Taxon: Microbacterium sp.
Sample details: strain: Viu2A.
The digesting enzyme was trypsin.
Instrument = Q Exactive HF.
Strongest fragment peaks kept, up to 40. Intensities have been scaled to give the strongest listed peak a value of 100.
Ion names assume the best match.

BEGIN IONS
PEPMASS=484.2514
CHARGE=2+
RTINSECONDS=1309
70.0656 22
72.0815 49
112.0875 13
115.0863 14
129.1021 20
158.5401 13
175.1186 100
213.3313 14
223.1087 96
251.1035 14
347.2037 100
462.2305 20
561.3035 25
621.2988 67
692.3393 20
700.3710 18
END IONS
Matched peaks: 175.1186 = y1 +R; 347.2037 = y3 +AT; 462.2305 = y4 +D; 621.2988 = b6; 692.3393 = b7 +A; 223.1087 = y4-NH3 2+; 70.0656 = immonium P; 112.0875 = immonium R-NH3
Shortlist:
#1 SHPAIDATR - 98%
Molecular formula: C40H66N14O14; Precursor error: -0.0 ppm; Share of listed intensity explained: 72%; Cleavages seen: 4 of 8; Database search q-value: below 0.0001; Source protein: Cephalosporin-C deacetylase (axeA, A0A4Y3QP28); Residues whose order the peaks leave open: S1-I5